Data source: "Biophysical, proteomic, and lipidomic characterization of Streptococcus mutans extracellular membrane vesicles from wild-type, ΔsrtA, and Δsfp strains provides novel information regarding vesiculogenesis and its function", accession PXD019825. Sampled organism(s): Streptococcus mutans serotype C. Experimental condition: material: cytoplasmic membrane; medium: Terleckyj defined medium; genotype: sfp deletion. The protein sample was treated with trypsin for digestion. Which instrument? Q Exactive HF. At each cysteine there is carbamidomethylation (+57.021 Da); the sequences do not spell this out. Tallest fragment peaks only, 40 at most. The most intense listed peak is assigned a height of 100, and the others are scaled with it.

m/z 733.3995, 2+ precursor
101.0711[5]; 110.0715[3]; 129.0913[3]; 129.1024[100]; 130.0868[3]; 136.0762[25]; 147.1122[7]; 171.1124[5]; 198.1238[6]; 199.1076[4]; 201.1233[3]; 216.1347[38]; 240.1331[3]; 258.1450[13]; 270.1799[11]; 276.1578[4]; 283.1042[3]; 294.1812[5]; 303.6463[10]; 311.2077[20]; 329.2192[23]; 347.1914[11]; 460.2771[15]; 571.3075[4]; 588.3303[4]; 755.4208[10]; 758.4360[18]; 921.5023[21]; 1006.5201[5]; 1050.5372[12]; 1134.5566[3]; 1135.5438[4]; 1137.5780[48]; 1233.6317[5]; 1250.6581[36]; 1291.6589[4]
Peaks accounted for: 129.1024 (y1-H2O), 1137.5780 (y10), 216.1347 (b2), 1250.6581 (y11), 136.0762 (imm(Y)), 329.2192 (b3), 921.5023 (y8), 311.2077 (b3-H2O), 758.4360 (y7), 460.2771 (y4), 258.1450 (y2-H2O), 1050.5372 (y9), 347.1914 (y3), 147.1122 (y1), 198.1238 (b2-H2O), 101.0711 (imm(Q)), 171.1124 (int GL), 1233.6317 (y11-NH3), 1006.5201 (b9), 276.1578 (y2), 588.3303 (y5), 571.3075 (y5-NH3), 199.1076 (b2-NH3), 201.1233 (int LS), 130.0868 (y1-NH3)
Sequence: SKLSEYGLQLAEK
Est. probability: 99%
Modifications: none; Formula: C65H108N16O22; Precursor error: +1.4 ppm; Share of listed intensity explained: 88%; Measured neutral mass: 1464.784 Da; Stretches of unproven order: S1-K2, G7-L8